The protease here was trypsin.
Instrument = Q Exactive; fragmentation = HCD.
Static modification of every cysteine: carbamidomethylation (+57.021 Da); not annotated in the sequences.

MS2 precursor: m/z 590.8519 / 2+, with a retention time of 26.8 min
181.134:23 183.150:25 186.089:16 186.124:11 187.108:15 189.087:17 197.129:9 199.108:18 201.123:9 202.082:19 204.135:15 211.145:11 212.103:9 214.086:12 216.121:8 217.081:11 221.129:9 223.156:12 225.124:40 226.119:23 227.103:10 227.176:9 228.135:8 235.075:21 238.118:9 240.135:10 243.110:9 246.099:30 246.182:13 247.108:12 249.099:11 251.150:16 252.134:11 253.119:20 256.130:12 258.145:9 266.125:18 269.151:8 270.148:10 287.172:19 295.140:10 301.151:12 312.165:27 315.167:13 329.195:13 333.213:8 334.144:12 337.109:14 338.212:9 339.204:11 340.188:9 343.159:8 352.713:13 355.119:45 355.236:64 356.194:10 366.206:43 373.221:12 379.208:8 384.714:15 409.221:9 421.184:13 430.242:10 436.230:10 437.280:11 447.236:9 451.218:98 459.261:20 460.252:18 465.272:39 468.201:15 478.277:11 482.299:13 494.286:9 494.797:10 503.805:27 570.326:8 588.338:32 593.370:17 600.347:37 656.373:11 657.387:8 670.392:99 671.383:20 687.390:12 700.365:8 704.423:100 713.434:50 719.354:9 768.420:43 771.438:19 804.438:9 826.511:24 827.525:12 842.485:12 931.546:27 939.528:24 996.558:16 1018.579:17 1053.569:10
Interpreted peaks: 366.206 is b3; 225.124 is a2; 465.272 is b4; 588.338 is y6; 253.119 is b2; 459.261 is b9-H2O 2+; 593.370 is b5; 246.182 is y2; 437.280 is a4; 338.212 is a3; 333.213 is y3; 570.326 is y6-H2O
First choice: [Delta:H(2)C(2)]-PELVKPGTSVK [0.40]
Measured neutral mass: 1179.689 Da